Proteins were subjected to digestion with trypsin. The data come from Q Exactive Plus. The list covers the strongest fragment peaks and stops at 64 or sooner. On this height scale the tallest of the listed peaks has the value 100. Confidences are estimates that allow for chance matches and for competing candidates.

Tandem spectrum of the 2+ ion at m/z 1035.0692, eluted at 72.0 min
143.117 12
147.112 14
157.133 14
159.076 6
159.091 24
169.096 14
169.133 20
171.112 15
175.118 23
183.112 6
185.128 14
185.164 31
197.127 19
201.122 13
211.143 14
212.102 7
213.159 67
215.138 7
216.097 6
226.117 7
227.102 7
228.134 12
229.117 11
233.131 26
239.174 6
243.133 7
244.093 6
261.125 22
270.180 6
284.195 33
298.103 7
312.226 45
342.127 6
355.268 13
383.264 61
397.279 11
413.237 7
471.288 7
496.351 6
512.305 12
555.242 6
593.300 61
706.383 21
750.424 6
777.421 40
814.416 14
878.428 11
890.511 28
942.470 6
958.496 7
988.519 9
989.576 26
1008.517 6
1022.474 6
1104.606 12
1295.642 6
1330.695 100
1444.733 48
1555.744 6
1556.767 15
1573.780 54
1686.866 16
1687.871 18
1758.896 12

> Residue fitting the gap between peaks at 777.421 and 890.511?
Observed 113.090, residue mass 113.084, matched to leucine or isoleucine (L/I).

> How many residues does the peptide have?
19 residues in total.

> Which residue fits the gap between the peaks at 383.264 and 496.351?
The distance between the peaks is 113.087, which fits the residue mass of leucine or isoleucine (L/I), 113.084.

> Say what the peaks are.
y5 at 593.300, y6 +I at 706.383, y7 +A at 777.421, y8 +I at 890.511, y9 +V at 989.576, y10 +D at 1104.606, y12 +PE at 1330.695, y13 +N at 1444.733, y14 +E at 1573.780, y15 +I at 1686.866, b2 +VI at 213.159, b3 +V at 312.226, b4 +A at 383.264, b5 +I at 496.351, y2-H2O at 261.125, y14-NH3 at 1556.767, a2 at 185.164, a4 at 355.268, int(VA-CO) at 143.117, int(AI-CO) at 157.133, int(SA) at 159.076, int(VA) at 171.112, int(IS-H2O) at 183.112, int(AI) at 185.128, int(IS) at 201.122, int(NP) at 212.102, int(IE-CO) at 215.138, int(EN-CO) at 216.097, int(PE) at 227.102, int(IE) at 243.133, int(EN) at 244.093, int(IVA) at 284.195, int(PED) at 342.127, int(IVAI) at 397.279, int(VAIE) at 413.237, y15 isotope at 1687.871

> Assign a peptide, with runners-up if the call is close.
VIVAIENPEDVIAISARPY
How sure: near certain

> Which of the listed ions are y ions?
y5, y6, y7, y8, y9, y10, y12, y13, y14 and y15.

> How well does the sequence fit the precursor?
theoretical_mz=1035.0675; error=+1.6 ppm.